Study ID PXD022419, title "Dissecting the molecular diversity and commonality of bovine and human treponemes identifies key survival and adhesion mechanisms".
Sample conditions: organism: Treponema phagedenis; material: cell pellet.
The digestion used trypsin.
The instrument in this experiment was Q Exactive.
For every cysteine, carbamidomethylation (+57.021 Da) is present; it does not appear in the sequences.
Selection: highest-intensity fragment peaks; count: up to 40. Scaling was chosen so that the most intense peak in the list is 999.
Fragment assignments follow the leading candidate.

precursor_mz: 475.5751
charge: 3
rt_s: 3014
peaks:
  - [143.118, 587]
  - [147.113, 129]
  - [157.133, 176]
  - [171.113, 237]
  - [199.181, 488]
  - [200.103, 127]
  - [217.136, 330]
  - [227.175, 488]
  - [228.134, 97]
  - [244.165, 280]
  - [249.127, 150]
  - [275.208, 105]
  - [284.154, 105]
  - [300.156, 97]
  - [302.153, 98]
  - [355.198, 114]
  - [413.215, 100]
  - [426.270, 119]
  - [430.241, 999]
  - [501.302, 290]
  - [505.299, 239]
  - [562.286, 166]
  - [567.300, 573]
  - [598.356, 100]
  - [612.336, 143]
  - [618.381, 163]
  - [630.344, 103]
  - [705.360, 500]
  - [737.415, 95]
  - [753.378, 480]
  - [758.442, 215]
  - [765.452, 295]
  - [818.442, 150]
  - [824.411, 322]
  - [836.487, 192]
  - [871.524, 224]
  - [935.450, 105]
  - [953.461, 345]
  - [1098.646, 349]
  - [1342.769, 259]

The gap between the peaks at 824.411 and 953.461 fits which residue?
The match is glutamate (E): gap 129.050, residue mass 129.043.

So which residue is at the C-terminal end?
Arginine, R.

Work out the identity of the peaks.
y4 = 430.241, y5 = 567.300, y5++ = 284.154, y6 = 753.378, y7 = 824.411, y8 = 953.461, y10++ = 562.286, b2 = 171.113, b3 = 302.153, y4-NH3 = 413.215, y8-H2O = 935.450, a2 = 143.118, internal-GLE = 300.156

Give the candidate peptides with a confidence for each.
GLMGLEAWHPSAR
Confidence: confident
Another precursor seems to contribute: LIAQMPFGGIIKEPEKK [z=4] - y1 = 147.113, b2 = 227.175, y2 = 275.208, b4 = 426.270, y4 = 501.302, y5 = 630.344, y6 = 758.442, y7 = 871.524, y10 = 1098.646, y12 = 1342.769